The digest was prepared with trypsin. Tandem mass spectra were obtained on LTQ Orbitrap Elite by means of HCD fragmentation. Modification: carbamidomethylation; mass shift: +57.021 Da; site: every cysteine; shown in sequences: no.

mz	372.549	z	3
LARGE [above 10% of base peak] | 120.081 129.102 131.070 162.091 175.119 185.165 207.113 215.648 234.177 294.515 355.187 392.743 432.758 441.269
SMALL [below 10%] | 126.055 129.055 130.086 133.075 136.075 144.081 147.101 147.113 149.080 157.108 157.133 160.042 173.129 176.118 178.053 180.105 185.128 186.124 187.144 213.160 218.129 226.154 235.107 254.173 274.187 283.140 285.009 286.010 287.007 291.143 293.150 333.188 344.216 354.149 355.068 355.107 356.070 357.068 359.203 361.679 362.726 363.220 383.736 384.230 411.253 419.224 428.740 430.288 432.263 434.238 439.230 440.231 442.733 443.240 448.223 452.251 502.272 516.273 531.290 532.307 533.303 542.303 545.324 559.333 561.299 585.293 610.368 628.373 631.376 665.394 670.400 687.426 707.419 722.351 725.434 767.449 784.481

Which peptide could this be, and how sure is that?
SFPPKEVRR
How sure: high, 99%

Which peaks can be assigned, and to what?
y(1) +R = 175.119, y(3) +VR = 430.288, y(3)(2+) = 215.648, y(4) +E = 559.333, y(5) +K = 687.426, y(5)(2+) = 344.216, y(6) +P = 784.481, y(6)(2+) = 392.743, y(7)(2+) +P = 441.269, y(7)(3+) = 294.515, b(2) +SF = 235.107, y(1)-H2O = 157.108, y(4)-NH3 = 542.303, y(5)-NH3 = 670.400, y(6)-NH3 = 767.449, y(6)-H2O(2+) = 383.736, y(6)-NH3(2+) = 384.230, y(7)-H2O(2+) = 432.263, y(7)-NH3(2+) = 432.758, a(2) = 207.113, int PK = 226.154, int PPKE = 452.251, int PKEVR = 610.368, int PPKEVR = 707.419, imm(F) = 120.081